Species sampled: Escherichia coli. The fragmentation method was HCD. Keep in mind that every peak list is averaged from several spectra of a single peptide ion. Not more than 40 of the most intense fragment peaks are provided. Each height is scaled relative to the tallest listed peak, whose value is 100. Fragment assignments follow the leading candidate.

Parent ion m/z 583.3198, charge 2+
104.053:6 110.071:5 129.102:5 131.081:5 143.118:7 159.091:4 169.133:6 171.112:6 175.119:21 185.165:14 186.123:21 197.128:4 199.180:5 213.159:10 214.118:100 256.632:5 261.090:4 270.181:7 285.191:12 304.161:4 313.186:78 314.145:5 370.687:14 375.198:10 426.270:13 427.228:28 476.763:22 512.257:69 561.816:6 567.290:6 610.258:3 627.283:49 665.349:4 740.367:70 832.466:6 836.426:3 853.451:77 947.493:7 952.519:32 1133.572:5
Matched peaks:
110.071 → immonium H
175.119 → y1
185.165 → IV-CO internal
186.123 → a2
213.159 → IV internal
214.118 → b2
285.191 → a3
304.161 → y2
313.186 → b3
314.145 → y5++
370.687 → y6++
375.198 → y3
426.270 → b4
427.228 → y7++
476.763 → y8++
512.257 → y4
610.258 → y5-NH3
627.283 → y5
740.367 → y6
836.426 → y7-NH3
853.451 → y7
952.519 → y8
Potential peptides:
#1 (carb)-GIVLLDHAER (0.99)
Modifications: carbamylation on the N-terminus; Elemental formula: C50H84N16O16; Monoisotopic mass: 1164.6251 Da; Share of listed intensity explained: 87%; Cleavages seen: 8 of 9; Source protein: Anaerobic glycerol-3-phosphate dehydrogenase subunit A (glpA, P0A9C0); Protein positions: 332-341